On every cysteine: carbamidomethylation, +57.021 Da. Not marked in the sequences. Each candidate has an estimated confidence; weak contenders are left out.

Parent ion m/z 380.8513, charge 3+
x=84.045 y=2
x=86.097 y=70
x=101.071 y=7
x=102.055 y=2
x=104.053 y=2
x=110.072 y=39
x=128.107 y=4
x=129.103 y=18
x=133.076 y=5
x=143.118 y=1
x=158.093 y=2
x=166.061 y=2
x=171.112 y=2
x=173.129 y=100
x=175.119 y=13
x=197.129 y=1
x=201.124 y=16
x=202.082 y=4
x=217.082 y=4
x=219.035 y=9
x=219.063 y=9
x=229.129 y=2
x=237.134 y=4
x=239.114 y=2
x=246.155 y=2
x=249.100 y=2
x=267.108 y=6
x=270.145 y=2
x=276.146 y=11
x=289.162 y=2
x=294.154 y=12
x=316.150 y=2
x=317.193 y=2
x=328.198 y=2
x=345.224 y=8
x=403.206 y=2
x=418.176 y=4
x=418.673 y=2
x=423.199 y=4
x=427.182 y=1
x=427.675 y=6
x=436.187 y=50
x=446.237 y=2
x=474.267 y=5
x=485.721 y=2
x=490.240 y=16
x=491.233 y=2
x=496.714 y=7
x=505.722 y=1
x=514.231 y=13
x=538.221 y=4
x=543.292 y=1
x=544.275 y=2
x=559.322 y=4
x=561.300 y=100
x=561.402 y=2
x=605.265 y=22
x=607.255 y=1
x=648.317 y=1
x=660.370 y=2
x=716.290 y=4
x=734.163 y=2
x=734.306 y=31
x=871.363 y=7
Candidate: LGVHEDSNNR
Reliability: confident
PTMs: none
Theoretical neutral mass: 1139.5319 Da
Precursor mass error: +0.1 ppm
Intensity explained: 48%
Bonds covered: 9 of 9
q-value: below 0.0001
Protein: Heat shock protein 83 (Hsp83, P02828)
Species: Drosophila melanogaster
Precursor neutral mass: 1139.532 Da
Order not fixed by the main ion series: none
Peak labels:
84.045 immonium E-18
86.097 immonium L/I
102.055 immonium E
110.072 immonium H
143.118 a2
158.093 y1-17
171.112 b2
175.119 y1
202.082 internal-SN
237.134 internal-VH
239.114 internal-HE-28
249.100 internal-HE-18
267.108 internal-HE
289.162 y2
294.154 internal-GVH
403.206 y3
423.199 internal-GVHE
427.182 y7-18^2
427.675 y7-17^2
436.187 y7^2
485.721 y8^2
490.240 y4
505.722 y9-17^2
514.231 y9^2
605.265 y5
716.290 y6-18
734.306 y6
871.363 y7

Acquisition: The sample was prepared from Drosophila melanogaster. Sample conditions: material: flight muscle. The digesting enzyme was trypsin. Which instrument and fragmentation? Q Exactive HF and HCD.